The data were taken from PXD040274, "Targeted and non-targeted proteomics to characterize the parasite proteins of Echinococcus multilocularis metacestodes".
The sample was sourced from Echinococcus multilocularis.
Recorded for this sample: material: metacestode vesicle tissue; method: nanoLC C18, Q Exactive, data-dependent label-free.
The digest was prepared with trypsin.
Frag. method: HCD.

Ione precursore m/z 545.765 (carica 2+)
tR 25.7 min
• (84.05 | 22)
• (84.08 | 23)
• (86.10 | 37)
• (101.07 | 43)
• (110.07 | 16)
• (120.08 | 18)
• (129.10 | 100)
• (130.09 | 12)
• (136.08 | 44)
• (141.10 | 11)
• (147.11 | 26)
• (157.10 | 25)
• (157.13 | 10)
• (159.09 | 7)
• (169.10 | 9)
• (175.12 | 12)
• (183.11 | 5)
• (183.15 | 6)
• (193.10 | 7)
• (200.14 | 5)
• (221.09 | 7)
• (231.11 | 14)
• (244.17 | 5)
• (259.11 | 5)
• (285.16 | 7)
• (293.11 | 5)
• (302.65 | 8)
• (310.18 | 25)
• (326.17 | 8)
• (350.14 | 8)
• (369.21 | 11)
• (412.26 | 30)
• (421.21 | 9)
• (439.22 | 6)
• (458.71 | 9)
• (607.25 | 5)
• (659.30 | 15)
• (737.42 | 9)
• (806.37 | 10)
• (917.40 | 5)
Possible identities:
1. GVQFGYEYK 99%
Mods: none; Chemical formula: C52H71N11O15; Theoretical neutral mass: 1089.5131 Da; Share of listed intensity explained: 67%; Backbone bonds with an ion: 6 of 8; Measured neutral mass: 1089.515 Da; Residues the ladder does not order: G1-V2, G5-Y6
Peak identities: immonium E-18 at 84.05; immonium K-17 at 84.08; immonium Q at 101.07; immonium F at 120.08; a_2 at 129.10; y_1-17 at 130.09; immonium Y at 136.08; y_1 at 147.11; b_2 at 157.10; GY-28 internal at 193.10; GY internal at 221.09; b_3 at 285.16; YE internal at 293.11; y_2 at 310.18; GYE internal at 350.14; y_3-18 at 421.21; y_3 at 439.22; y_7-18^2 at 458.71; y_5 at 659.30; y_6 at 806.37; y_7-17 at 917.40